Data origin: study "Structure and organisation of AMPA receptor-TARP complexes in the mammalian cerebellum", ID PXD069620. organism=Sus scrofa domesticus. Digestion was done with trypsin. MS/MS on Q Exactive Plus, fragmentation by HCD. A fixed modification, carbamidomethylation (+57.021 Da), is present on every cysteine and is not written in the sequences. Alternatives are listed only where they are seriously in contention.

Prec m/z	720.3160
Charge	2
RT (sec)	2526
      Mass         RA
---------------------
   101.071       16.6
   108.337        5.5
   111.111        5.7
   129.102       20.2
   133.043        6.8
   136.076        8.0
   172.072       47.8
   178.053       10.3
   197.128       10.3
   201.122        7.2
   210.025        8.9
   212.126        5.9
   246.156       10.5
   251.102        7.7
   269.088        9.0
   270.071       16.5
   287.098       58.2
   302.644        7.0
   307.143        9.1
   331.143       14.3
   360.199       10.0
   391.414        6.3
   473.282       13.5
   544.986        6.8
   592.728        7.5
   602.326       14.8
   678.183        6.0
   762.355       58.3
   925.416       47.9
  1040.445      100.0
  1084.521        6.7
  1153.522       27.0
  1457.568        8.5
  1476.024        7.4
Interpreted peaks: 1040.445 (y_8) | 762.355 (y_6) | 287.098 (b_3) | 925.416 (y_7) | 172.072 (b_2) | 1153.522 (y_9) | 270.071 (b_3-NH3) | 602.326 (y_5) | 473.282 (y_4) | 246.156 (y_2) | 360.199 (y_3) | 269.088 (b_3-H2O) | 136.076 (imm. Y) | 133.043 (imm. C(cam))
First choice: NGDIDYCELNAR
Certainty: firm
Modified residues: only the fixed ones | Precursor mass error: +1.9 ppm | Explained intensity: 71% | Cleavages seen: 9 of 11 | Residues whose order the peaks leave open: N1-G2, A11-R12